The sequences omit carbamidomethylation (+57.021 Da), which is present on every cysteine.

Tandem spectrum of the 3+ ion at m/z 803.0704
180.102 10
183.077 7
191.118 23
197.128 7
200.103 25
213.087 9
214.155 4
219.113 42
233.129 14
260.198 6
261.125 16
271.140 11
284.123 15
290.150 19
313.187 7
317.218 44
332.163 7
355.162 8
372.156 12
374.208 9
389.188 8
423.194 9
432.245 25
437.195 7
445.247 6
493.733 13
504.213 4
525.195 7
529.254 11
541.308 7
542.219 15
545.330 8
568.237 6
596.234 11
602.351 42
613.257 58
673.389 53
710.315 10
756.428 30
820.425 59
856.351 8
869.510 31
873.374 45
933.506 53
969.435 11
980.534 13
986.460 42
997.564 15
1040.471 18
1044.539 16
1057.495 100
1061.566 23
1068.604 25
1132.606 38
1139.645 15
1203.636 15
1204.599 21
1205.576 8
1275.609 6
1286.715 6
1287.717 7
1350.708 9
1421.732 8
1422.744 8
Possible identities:
1. APDASGNPYLAFAAQLM(+15.99)AGLDGIK (50%)
2. APDASGNPYLAFAAQLM(+15.99)AGIDGIK (50%)
Observed mass: 2406.189 Da
Assigned peaks (top candidate):
180.102 10 ?
183.077 7 ?
191.118 23 internal-AF-28
197.128 7 ?
200.103 25 internal-AQ
213.087 9 internal-PD
214.155 4 ?
219.113 42 internal-AF
233.129 14 internal-PY-28
260.198 6 y2
261.125 16 internal-PY
271.140 11 internal-AAQ
284.123 15 b3
290.150 19 internal-AFA
313.187 7 internal-AQL
317.218 44 y3
332.163 7 internal-LM(+15.99)A
355.162 8 b4
372.156 12 ?
374.208 9 internal-PYL
389.188 8 internal-QLM(+15.99)
423.194 9 ?
432.245 25 y4
437.195 7 ?
445.247 6 internal-PYLA
493.733 13 ?
504.213 4 ?
525.195 7 ?
529.254 11 ?
541.308 7 ?
542.219 15 internal-PDASGN
545.330 8 y5
568.237 6 ?
596.234 11 b7-17
602.351 42 y6
613.257 58 b7
673.389 53 y7
710.315 10 b8
756.428 30 y8-64
820.425 59 y8
856.351 8 b9-17
869.510 31 y9-64
873.374 45 b9
933.506 53 y9
969.435 11 b10-17
980.534 13 ?
986.460 42 b10
997.564 15 y10-64
1040.471 18 b11-17
1044.539 16 y10-17
1057.495 100 b11
1061.566 23 y10
1068.604 25 y11-64
1132.606 38 y11
1139.645 15 y12-64
1203.636 15 y12
1204.599 21 ?
1205.576 8 ?
1275.609 6 b13
1286.715 6 y13-64
1287.717 7 y13-64 isotope
1350.708 9 y13
1421.732 8 ?
1422.744 8 ?

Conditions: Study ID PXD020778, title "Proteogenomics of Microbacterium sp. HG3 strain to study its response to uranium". The sample originates from Microbacterium sp. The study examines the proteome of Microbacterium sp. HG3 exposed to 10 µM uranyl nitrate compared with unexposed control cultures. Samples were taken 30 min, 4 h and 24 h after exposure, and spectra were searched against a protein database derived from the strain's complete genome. Sample conditions: strain: HG3. The protease used was trypsin. Measured on Q Exactive HF.